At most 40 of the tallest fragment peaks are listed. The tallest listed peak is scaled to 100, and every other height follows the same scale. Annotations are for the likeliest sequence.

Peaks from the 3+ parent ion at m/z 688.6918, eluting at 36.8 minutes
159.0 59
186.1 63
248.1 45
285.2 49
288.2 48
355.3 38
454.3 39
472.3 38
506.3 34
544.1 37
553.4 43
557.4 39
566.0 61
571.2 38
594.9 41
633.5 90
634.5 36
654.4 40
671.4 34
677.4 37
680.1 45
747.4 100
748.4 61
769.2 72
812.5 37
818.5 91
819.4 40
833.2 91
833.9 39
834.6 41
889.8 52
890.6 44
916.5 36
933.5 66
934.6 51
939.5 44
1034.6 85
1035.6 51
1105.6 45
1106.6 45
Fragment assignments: 248.1 -> y(2) +TK, 633.5 -> y(6), 747.4 -> y(7) +N, 818.5 -> y(8) +A, 933.5 -> y(9) +D, 1034.6 -> y(10) +T, 1105.6 -> y(11) +A, 472.3 -> b(5), 454.3 -> b(5)-H2O, 654.4 -> b(7)-H2O, 557.4 -> b(11)-H2O++, 553.4 -> y(11)++ or b(6)-H2O, 159.0 -> imm(W), 634.5 -> y(6) isotope, 748.4 -> y(7) isotope, 819.4 -> y(8) isotope, 1035.6 -> y(10) isotope
ID: LGTTVVTWTATDANGNTITK
P(correct): 0.99
Mods: none
Elemental formula: C89H146N24O32
From protein: Type 3a cellulose-binding domain protein (Ccel_1491, B8I218)
Residues whose order the peaks leave open: L1-V5, V6-T9, G15-I18, T19-K20

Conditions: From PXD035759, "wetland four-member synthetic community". Conditions of this sample: organism: Ruminiclostridium cellulolyticum + Desulfovibrio vulgaris + Methanospirillum hungatei + Methanosaeta concilii; strain: H10 + Hildenborough + JF-1 + GP6; material: cells (quad-culture cell pellet); medium: modified VM medium with 10 g/L cellulose. Digestion enzyme: trypsin. MS2 spectra: HCD, acquired on LTQ Orbitrap Elite. Fragments were measured at unit resolution, so match them within 0.5 m/z.